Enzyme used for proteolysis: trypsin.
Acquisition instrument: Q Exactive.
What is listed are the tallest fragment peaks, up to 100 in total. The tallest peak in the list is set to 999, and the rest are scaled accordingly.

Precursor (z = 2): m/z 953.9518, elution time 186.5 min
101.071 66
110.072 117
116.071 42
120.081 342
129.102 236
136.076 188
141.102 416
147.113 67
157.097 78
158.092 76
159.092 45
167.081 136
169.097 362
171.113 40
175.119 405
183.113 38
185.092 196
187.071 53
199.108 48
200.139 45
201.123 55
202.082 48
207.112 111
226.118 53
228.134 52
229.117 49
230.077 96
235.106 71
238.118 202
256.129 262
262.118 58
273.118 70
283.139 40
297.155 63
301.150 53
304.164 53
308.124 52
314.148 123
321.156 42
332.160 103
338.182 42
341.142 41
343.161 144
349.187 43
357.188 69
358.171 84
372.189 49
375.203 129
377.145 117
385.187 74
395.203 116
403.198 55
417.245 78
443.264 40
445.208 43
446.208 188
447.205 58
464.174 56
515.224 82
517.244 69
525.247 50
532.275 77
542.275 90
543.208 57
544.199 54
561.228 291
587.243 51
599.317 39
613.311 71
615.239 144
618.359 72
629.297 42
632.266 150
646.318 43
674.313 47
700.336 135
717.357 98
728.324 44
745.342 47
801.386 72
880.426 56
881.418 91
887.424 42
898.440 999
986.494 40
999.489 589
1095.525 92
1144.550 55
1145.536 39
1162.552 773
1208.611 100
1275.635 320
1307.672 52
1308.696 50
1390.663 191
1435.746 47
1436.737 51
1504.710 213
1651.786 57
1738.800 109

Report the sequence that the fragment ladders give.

The 2+ precursor at m/z 953.9518 corresponds to a neutral mass of 1905.889 Da.

From a start of water plus a proton (19.018), the y ions read from the C-terminal end:
y1 175.119: +156.101 = R
y2 338.182: +163.063 = Y
y3 395.203: +57.021 = G
y4 542.275: +147.072 = F
y5 613.311: +71.036 = A
y6 700.336: +87.025 = S
y7 801.386: +101.050 = T
y8 898.440: +97.054 = P
y9 999.489: +101.049 = T
y10 1162.552: +163.063 = Y
y11 1275.635: +113.083 = L/I
y12 1390.663: +115.028 = D
y13 1504.710: +114.047 = N
y14 1651.786: +147.076 = F
y15 1738.800: +87.014 = S
Final y -> MH+: 168.10 = maybe A + P; order not shown

Start at 1.007 (a proton) and follow the b series from the N-terminus:
b2 169.097: +168.090 = maybe A + P; order not shown
b3 256.129: +87.032 = S
b4 403.198: +147.069 = F
b5 517.244: +114.046 = N
b6 632.266: +115.022 = D

Together the steps give <168.090>SFNDLYTPTSAFGYR, with each open stretch written as its mass. Any L could be I.

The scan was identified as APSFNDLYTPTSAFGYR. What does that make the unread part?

AP weighs 168.090, for the gap of 168.090.
The whole peptide comes to 1905.890 Da, against 1905.889 measured.

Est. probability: 0.99
Annotated peaks:
| m/z | ion |
|---|---|
| 898.44 | y8 |
| 1162.55 | y10 |
| 999.49 | y9 |
| 141.10 | a2 |
| 175.12 | y1 |
| 169.10 | b2 |
| 120.08 | Imm-F |
| 1275.64 | y11 |
| 561.23 | int PSFND |
| 256.13 | b3 |
| 1504.71 | y13 |
| 238.12 | b3-H2O |
| 185.09 | int PS |
| 1390.66 | y12 |
| 136.08 | Imm-Y |
| 632.27 | b6 |
| 343.16 | int NDL |
| 615.24 | b6-NH3 |
| 167.08 | int PS-H2O |
| 700.34 | y6 |
| 375.20 | a4 |
| 314.15 | int PSF-H2O |
| 377.15 | int FND |
| 395.20 | y3 |
| 207.11 | int SF-CO |
| 1738.80 | y15 |
| 332.16 | int PSF |
| 230.08 | int ND |
| 881.42 | y8-NH3 |
| 542.28 | y4 |
| 157.10 | int PS-CO |
| 158.09 | y1-NH3 |
| 385.19 | b4-H2O |
| 801.39 | y7 |
| 235.11 | int SF |
| 613.31 | y5 |
| 517.24 | b5 |
| 262.12 | int FN |
| 1651.79 | y14 |
| 464.17 | int SFND |
| 880.43 | y8-H2O |
| 403.20 | b4 |
| 1144.55 | y10-H2O |
| 201.12 | int DL-CO |
| 228.13 | a3 |
| 525.25 | y4-NH3 |
| 229.12 | int DL |
| 202.08 | int ND-CO |
| 199.11 | int TP |
| 674.31 | int PSFNDL |
| 728.32 | b7-NH3 |
| 321.16 | y2-NH3 |
| 338.18 | y2 |
| 171.11 | int TP-CO |